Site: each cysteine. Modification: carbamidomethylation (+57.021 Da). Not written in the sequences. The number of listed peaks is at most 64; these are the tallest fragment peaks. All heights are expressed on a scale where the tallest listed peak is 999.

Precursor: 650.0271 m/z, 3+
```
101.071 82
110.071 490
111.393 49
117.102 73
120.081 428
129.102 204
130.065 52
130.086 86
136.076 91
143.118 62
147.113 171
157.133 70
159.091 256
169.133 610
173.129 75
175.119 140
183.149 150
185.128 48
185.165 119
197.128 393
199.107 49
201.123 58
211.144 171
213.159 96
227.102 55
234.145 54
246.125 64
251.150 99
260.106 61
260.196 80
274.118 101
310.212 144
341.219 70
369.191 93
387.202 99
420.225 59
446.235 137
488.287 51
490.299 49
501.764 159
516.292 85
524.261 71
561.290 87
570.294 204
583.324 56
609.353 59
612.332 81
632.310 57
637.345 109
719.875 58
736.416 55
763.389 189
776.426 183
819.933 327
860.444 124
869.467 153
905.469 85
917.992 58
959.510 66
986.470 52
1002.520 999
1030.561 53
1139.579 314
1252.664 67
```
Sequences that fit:
#1 IPVLSWIHPESQATITR - 0.99
Monoisotopic mass: 1947.0578 Da
Bonds covered: 12 of 16
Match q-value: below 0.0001
Protein: Phosphatidylinositol-3,5-bisphosphate 3-phosphatase MTMR2 (MTMR2, Q13614)
Position in protein: 267-283
Taxon: Homo sapiens
Neutral mass: 1947.059 Da
Explained peaks: {"1002.52": "y9", "169.13": "internal-PV-28", "110.07": "immonium H", "197.13": "internal-PV", "819.93": "y14^2", "1139.58": "y10", "159.09": "immonium W", "570.29": "y10^2", "763.39": "y13^2", "776.43": "y7", "211.14": "b2", "501.76": "y9^2", "869.47": "y15^2", "183.15": "a2", "310.21": "b3", "175.12": "y1", "185.17": "internal-VL-28", "274.12": "internal-SW", "251.15": "internal-IH", "387.20": "internal-LSW", "213.16": "internal-VL", "369.19": "internal-LSW-18", "561.29": "y10-18^2", "905.47": "y8", "101.07": "immonium Q", "612.33": "y16^3", "173.13": "internal-LS-28", "524.26": "internal-SWIH", "1252.66": "y11", "246.13": "internal-SW-28", "719.88": "y12^2", "917.99": "y16^2", "201.12": "internal-LS", "583.32": "internal-PVLSW", "227.10": "internal-PE", "490.30": "y4", "199.11": "internal-PE-28"}

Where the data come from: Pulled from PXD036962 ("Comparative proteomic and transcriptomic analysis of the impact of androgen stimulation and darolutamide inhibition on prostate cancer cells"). Organism(s): Homo sapiens. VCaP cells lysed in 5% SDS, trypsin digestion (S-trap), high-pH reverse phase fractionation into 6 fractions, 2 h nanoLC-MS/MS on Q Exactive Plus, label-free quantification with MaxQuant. Experimental condition: strain: VCaP; material: prostate cancer cell line. Digest: trypsin. Precursors were fragmented using HCD; instrument: Q Exactive Plus.